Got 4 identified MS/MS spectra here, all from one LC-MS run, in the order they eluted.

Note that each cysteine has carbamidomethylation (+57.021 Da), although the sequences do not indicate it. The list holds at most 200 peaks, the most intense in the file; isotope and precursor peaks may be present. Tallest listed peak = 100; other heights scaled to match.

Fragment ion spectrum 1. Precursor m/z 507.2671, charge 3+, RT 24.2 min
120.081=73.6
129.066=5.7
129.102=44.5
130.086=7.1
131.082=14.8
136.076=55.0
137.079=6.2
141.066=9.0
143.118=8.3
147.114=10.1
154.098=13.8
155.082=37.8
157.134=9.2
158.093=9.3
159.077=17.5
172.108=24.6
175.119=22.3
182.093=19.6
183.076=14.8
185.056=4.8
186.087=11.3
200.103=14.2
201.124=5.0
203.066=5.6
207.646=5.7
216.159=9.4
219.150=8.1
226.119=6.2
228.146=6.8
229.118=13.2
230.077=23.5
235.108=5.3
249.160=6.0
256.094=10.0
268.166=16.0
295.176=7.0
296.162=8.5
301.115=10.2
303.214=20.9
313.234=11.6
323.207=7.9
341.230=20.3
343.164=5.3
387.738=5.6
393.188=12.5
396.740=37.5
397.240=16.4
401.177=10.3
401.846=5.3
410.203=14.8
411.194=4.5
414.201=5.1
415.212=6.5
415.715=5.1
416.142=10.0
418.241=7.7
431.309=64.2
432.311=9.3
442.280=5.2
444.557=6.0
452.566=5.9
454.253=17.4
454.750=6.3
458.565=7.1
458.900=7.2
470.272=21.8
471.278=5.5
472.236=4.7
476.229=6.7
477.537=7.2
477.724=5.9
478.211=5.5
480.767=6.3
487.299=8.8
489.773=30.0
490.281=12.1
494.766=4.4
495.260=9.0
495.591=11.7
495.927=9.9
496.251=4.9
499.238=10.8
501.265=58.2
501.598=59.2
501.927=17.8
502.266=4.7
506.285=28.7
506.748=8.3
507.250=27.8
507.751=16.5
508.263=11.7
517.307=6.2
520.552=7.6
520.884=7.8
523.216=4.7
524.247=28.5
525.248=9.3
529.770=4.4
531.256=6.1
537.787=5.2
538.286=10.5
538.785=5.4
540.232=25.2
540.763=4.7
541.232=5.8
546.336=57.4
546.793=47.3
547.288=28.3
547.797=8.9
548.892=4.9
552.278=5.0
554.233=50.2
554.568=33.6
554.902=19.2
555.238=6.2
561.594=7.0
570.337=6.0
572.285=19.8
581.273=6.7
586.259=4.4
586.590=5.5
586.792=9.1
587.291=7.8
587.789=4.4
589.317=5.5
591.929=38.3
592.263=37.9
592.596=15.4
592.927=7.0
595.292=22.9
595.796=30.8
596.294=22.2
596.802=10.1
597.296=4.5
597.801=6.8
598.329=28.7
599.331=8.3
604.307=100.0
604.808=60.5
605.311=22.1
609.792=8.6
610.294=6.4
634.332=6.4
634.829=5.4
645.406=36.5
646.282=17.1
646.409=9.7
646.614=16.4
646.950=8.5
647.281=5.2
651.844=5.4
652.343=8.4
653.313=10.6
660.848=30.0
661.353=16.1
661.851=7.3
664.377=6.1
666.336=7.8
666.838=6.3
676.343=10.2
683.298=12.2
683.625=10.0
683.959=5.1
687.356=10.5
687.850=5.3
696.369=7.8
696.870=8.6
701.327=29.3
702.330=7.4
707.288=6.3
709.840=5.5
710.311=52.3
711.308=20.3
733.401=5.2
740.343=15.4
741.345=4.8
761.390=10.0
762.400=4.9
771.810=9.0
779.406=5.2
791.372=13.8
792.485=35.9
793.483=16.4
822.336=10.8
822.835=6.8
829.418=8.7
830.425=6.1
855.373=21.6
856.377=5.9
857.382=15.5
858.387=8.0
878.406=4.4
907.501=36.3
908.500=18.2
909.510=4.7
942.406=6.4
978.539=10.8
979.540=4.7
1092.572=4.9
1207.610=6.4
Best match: QAIDNADFVDKRK - confident
Modified residues: none
Identified fragments: 120.081: imm F, 129.102: y1-H2O, 130.086: y1-NH3, 147.114: y1, 158.093: internal NA-CO, 172.108: a2, 182.093: b2-H2O, 183.076: b2-NH3, 186.087: internal NA, 200.103: b2, 201.124: internal ID-CO, 207.646: y3-NH3^2, 216.159: y3^2, 229.118: internal ID, 230.077: internal DN, 295.176: b3-H2O, 296.162: b3-NH3, 301.115: internal DNA, 303.214: y2, 323.207: y5^2, 343.164: internal IDN, 387.738: y6-H2O^2, 396.740: y6^2, 397.240: y6^2 isotope, 410.203: b4-H2O, 414.201: internal AIDN, 416.142: internal DNAD, 431.309: y3, 432.311: y3 isotope, 454.253: y7^2, 454.750: y7^2 isotope, 480.767: y8-H2O^2, 489.773: y8^2, 501.265: prec-H2O^3, 501.598: prec-H2O^3 isotope, 524.247: b5-H2O, 525.248: b5-H2O isotope, 537.787: y9-H2O^2, 538.286: y9-NH3^2, 538.785: y9-NH3^2 isotope, 546.336: y4, 546.793: y9^2, 595.796: y10-NH3^2, 596.294: y10-NH3^2 isotope, 604.307: y10^2, 604.808: y10^2 isotope, 605.311: y10^2 2nd isotope, 645.406: y5, 646.409: y5 isotope, 651.844: y11-H2O^2, 652.343: y11-NH3^2, 660.848: y11^2, 661.353: y11^2 isotope, 661.851: y11^2 2nd isotope, 696.369: y12^2, 696.870: y12^2 isotope, 710.311: b7-H2O, 711.308: b7-H2O isotope, 857.382: b8-H2O, 858.387: b8-H2O isotope, 907.501: y7, 908.500: y7 isotope, 909.510: y7 2nd isotope, 978.539: y8, 979.540: y8 isotope, 1092.572: y9, 1207.610: y10

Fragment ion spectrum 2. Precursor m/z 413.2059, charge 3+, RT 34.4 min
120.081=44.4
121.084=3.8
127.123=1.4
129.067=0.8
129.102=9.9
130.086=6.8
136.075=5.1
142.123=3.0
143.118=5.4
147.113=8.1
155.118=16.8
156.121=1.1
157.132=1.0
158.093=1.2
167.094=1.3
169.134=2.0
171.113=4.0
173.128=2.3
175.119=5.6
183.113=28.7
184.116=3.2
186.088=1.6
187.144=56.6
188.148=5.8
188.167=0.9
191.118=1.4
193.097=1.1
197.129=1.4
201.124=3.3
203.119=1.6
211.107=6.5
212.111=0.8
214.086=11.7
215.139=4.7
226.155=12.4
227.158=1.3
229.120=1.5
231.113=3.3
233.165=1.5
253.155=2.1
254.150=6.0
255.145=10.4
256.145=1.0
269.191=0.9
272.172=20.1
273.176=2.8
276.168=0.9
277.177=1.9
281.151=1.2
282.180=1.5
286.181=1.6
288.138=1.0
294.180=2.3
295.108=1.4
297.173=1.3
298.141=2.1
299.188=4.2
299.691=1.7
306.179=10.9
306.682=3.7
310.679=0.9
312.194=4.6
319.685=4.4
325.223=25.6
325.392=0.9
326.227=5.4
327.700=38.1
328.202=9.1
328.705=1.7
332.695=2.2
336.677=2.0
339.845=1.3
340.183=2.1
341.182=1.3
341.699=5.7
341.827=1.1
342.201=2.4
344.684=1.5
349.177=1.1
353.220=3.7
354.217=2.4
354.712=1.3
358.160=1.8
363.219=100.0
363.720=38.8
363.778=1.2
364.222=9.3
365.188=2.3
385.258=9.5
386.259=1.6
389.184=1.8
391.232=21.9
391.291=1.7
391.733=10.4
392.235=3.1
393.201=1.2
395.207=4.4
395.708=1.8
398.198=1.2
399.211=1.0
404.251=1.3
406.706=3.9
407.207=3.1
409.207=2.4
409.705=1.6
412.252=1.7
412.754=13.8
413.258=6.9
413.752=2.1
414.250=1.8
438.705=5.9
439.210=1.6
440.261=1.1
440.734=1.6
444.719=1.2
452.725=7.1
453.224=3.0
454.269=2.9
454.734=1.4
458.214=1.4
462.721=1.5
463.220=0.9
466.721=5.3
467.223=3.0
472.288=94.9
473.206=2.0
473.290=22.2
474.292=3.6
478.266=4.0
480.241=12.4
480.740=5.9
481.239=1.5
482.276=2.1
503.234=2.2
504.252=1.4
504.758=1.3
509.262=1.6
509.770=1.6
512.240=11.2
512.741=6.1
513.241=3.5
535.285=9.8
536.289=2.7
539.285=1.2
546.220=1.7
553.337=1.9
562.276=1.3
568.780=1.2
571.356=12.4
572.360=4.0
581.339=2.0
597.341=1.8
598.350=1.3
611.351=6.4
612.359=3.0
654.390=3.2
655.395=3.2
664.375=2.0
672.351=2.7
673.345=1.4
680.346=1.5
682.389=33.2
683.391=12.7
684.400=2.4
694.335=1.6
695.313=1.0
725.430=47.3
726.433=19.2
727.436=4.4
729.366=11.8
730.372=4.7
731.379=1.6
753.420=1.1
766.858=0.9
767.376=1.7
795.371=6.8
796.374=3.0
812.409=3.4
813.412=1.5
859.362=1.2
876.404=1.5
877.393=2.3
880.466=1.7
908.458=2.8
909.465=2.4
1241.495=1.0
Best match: TIFM[Oxidation]GHGPSFK - confident
Modified residues: oxidation on M4
Identified fragments: 120.081: imm F, 121.084: imm F isotope, 129.102: y1-H2O, 130.086: y1-NH3, 147.113: y1, 187.144: a2, 188.148: a2 isotope, 197.129: b2-H2O, 215.139: b2, 276.168: y2-H2O, 294.180: y2, 336.677: y6^2, 341.827: y9^3, 365.188: y7^2, 389.184: internal GPSF, 406.706: y8-CH4SO^2, 407.207: y8-CH4SO^2 isotope, 438.705: y8^2, 439.210: y8^2 isotope, 478.266: y4, 480.241: y9-CH4SO^2, 480.740: y9-CH4SO^2 isotope, 481.239: y9-CH4SO^2 2nd isotope, 503.234: y9-H2O^2, 512.240: y9^2, 512.741: y9^2 isotope, 513.241: y9^2 2nd isotope, 535.285: y5, 536.289: y5 isotope, 568.780: y10^2, 672.351: y6, 729.366: y7, 730.372: y7 isotope, 731.379: y7 2nd isotope, 812.409: y8-CH4SO, 813.412: y8-CH4SO isotope, 876.404: y8

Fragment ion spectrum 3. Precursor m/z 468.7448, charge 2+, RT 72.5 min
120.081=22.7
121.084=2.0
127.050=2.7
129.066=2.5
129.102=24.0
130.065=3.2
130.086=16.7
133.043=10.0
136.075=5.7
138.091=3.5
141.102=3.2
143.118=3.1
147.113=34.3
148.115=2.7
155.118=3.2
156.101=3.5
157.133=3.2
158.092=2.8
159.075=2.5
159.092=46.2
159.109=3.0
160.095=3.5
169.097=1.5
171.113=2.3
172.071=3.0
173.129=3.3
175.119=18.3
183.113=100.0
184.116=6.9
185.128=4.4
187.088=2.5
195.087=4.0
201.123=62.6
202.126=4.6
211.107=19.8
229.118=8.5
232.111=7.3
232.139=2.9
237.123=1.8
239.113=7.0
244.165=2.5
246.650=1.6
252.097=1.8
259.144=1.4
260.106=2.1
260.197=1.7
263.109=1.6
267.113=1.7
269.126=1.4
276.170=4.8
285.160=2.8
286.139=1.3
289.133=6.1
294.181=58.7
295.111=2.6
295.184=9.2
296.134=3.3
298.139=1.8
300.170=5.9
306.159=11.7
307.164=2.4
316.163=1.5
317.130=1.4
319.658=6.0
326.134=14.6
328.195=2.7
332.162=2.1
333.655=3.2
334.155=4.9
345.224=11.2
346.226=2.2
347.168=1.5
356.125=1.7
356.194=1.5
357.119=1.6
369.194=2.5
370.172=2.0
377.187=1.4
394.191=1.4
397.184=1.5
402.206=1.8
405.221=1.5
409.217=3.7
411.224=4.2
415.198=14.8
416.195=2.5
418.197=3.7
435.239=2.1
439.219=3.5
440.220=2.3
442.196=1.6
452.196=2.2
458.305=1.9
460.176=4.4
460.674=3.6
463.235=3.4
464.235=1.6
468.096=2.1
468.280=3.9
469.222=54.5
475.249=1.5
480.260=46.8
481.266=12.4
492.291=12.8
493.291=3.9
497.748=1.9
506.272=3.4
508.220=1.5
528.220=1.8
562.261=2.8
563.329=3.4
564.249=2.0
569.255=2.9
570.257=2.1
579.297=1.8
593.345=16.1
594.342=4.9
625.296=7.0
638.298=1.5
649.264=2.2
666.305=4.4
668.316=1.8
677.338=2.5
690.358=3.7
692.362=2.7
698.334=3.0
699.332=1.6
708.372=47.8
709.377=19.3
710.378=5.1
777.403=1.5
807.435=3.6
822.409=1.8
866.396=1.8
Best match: EVDLWFK - confident
Modified residues: none
Identified fragments: 120.081: imm F, 121.084: imm F isotope, 129.102: y1-H2O, 130.086: y1-NH3, 147.113: y1, 148.115: y1 isotope, 159.092: imm W, 160.095: imm W isotope, 201.123: a2, 202.126: a2 isotope, 211.107: b2-H2O, 229.118: b2, 276.170: y2-H2O, 294.181: y2, 295.184: y2 isotope, 300.170: internal LW, 306.159: internal WF-CO, 307.164: internal WF-CO isotope, 326.134: b3-H2O, 334.155: internal WF, 415.198: internal DLW, 439.219: b4-H2O, 463.235: y3-NH3, 464.235: y3-NH3 isotope, 480.260: y3, 481.266: y3 isotope, 562.261: internal DLWF, 593.345: y4, 625.296: b5-H2O, 690.358: y5-H2O, 708.372: y5, 709.377: y5 isotope, 710.378: y5 2nd isotope, 807.435: y6

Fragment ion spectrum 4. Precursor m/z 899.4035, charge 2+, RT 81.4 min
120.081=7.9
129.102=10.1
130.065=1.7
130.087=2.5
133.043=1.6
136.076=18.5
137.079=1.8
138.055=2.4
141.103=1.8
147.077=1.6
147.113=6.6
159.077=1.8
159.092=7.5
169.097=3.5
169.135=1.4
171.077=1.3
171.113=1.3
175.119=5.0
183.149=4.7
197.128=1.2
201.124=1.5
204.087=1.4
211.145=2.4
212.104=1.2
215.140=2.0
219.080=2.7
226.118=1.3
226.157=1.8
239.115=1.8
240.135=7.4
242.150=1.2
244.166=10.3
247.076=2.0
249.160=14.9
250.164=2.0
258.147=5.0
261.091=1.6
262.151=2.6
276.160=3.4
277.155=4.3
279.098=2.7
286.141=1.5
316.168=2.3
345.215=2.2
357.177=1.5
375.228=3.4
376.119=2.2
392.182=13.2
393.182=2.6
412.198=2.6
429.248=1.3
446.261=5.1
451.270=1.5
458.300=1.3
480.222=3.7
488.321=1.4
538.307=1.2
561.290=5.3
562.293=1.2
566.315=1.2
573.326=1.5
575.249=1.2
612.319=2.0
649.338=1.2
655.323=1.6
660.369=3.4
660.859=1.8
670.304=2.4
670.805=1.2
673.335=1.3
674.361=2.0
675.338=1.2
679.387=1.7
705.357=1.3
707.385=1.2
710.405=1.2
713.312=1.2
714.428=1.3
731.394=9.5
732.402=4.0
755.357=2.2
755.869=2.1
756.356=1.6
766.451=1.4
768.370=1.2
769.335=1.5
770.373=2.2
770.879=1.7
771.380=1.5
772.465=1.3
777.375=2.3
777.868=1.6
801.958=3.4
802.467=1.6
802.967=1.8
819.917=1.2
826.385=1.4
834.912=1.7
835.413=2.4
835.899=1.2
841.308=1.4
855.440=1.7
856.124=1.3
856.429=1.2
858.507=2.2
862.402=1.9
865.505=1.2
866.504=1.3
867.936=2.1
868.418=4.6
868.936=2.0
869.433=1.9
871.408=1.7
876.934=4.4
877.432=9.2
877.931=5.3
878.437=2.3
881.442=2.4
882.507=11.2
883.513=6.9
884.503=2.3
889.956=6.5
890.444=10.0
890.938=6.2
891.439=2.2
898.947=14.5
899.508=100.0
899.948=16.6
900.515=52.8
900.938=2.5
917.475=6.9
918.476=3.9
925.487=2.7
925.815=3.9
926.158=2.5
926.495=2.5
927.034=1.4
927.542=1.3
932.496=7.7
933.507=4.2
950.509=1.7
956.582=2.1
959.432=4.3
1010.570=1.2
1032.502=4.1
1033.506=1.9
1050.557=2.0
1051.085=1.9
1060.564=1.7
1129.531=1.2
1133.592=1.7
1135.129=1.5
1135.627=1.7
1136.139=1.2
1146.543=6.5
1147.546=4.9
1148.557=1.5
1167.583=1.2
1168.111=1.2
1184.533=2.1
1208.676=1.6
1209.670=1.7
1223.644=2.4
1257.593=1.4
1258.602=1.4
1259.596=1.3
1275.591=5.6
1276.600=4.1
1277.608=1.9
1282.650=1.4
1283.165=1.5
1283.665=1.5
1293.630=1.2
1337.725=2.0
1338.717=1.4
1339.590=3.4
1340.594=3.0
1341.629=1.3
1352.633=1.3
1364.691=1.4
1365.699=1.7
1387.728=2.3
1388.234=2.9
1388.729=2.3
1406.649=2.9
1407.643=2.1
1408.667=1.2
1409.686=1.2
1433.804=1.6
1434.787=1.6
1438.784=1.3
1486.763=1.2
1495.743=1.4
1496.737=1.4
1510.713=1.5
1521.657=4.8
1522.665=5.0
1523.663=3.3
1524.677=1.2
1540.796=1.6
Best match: LYDMENDWGIDAVEK - confident
Modified residues: none
Identified fragments: 129.102: y1-H2O, 130.087: y1-NH3, 136.076: imm Y, 137.079: imm Y isotope, 147.113: y1, 159.092: imm W, 249.160: a2, 250.164: a2 isotope, 258.147: y2-H2O, 276.160: y2, 277.155: b2, 286.141: internal GID, 357.177: internal GIDA, 375.228: y3, 376.119: internal DME, 392.182: b3, 446.261: y4, 561.290: y5, 562.293: y5 isotope, 731.394: y7, 732.402: y7 isotope, 917.475: y8, 918.476: y8 isotope, 1032.502: y9, 1033.506: y9 isotope, 1129.531: y10-NH3, 1146.543: y10, 1147.546: y10 isotope, 1148.557: y10 2nd isotope, 1257.593: y11-H2O, 1258.602: y11-H2O isotope, 1259.596: y11-H2O 2nd isotope, 1275.591: y11, 1276.600: y11 isotope, 1277.608: y11 2nd isotope, 1521.657: y13, 1522.665: b13, 1523.663: b13 isotope, 1524.677: b13 2nd isotope

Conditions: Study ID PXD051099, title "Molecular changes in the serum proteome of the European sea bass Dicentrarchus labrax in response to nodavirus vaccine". Organism: Dicentrarchus labrax. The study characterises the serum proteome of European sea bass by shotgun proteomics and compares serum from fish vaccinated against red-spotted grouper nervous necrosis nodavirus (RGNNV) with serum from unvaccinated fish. Serum proteins run briefly into SDS-PAGE, excised as a single band, trypsin digested; peptides separated by reverse-phase nanoLC (Vanquish Neo) and analysed label-free on an Orbitrap Exploris 480. The sample: material: blood serum. The protein sample was treated with trypsin for digestion. Instrument: Orbitrap Exploris 480.